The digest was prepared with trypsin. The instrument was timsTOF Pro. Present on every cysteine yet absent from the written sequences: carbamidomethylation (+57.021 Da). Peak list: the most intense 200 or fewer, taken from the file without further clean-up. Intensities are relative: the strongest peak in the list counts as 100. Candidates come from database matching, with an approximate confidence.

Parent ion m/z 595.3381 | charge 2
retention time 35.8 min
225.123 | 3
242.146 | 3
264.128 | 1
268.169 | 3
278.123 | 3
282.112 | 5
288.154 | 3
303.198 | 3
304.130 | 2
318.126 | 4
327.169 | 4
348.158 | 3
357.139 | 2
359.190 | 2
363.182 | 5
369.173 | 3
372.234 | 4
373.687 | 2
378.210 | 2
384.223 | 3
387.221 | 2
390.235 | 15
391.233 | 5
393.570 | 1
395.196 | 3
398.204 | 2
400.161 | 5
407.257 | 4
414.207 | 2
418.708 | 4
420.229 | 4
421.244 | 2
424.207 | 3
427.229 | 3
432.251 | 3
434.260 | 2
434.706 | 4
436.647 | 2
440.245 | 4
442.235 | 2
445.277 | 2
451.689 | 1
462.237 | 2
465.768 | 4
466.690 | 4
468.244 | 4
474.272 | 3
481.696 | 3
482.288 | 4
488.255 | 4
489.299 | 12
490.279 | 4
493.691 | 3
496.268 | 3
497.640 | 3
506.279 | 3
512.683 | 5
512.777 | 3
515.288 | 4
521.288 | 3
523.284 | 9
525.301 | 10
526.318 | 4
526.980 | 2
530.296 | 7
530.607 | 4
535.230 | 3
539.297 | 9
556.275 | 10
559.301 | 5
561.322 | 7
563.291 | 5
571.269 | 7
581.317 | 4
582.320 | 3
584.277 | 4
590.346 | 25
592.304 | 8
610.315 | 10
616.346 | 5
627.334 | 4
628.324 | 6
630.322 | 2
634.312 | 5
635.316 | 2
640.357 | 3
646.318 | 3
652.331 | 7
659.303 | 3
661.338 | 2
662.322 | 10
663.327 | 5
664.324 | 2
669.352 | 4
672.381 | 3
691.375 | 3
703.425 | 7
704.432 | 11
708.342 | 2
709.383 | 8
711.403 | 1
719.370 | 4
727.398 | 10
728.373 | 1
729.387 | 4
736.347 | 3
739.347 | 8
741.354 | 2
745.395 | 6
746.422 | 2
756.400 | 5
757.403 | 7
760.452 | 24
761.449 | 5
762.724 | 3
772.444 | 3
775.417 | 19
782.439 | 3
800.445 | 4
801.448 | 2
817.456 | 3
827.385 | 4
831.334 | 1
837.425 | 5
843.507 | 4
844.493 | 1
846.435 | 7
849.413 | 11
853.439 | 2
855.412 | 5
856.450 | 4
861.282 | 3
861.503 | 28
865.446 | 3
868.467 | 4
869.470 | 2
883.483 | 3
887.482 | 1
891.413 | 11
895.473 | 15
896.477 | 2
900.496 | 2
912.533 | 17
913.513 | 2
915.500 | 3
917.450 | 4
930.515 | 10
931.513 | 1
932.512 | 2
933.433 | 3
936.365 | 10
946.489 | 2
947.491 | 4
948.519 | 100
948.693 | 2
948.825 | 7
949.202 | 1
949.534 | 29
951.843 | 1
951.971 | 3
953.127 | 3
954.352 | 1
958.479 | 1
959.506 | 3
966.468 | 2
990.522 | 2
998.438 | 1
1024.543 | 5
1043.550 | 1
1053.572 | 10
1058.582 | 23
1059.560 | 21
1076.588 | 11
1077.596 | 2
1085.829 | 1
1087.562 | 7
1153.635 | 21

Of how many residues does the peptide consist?
12 residues.

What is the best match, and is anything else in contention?
  IQSTGITVSVGK, probability 99%

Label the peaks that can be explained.
ion	m/z
b2-NH3	225.12
b2	242.15
int(TVS)	288.15
y3	303.20
int(STGI)	359.19
int(TVSV)	387.22
y4	390.24
y10-H2O++	465.77
y5	489.30
y11-NH3++	530.30
y6	590.35
y7	703.43
y8	760.45
y8 isotope	761.45
b8-H2O	782.44
b8	800.45
b8 isotope	801.45
y9-H2O	843.51
y9	861.50
b9	887.48
y10-H2O	930.52
y10-H2O isotope	931.51
y10	948.52
b11	1043.55
y11-H2O	1058.58
y11-NH3	1059.56
y11	1076.59
y11 isotope	1077.60